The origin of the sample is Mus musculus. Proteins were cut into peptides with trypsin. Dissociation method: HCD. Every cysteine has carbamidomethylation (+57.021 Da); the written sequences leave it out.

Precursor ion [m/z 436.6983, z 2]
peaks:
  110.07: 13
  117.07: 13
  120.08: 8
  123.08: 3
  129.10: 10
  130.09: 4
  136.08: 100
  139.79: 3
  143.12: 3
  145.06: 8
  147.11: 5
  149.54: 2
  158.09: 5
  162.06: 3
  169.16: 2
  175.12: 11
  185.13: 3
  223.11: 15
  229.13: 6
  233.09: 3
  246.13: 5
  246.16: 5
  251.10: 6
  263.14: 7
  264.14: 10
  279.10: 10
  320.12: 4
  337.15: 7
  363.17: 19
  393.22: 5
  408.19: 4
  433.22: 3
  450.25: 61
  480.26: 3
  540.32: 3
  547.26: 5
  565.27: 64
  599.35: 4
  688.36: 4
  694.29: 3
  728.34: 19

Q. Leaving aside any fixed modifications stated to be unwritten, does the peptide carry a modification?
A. No, none.

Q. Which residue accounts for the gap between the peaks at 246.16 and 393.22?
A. Measured gap 147.06 versus residue mass 147.07: a match to phenylalanine (F).

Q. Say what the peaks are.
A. [(136.08, "Imm-Y"), (565.27, "y5+"), (450.25, "y4+"), (728.34, "y6+"), (223.11, "SY-CO internal"), (117.07, "a2+"), (175.12, "y1+"), (279.10, "YD internal"), (145.06, "b2+"), (120.08, "Imm-F"), (251.10, "SY internal"), (229.13, "y2-NH3+"), (393.22, "y3+"), (246.16, "y2+"), (547.26, "y5-H2O+"), (158.09, "y1-NH3+"), (408.19, "y7++"), (320.12, "DGF internal"), (433.22, "y4-NH3+"), (233.09, "SY-H2O internal")]

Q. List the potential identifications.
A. GSYDGFAR (99%)

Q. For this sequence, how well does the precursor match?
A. -0.4 ppm, based on a calculated m/z of 436.6985.

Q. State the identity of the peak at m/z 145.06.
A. m/z 145.06 is due to b2+, that is, the first 2 residues (GS), charge 1+.

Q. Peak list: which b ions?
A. b2.

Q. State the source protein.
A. F-box-like/WD repeat-containing protein TBL1X (Tbl1x, Q9QXE7), residues 256 to 263; it is shared, with other genes numbering 1.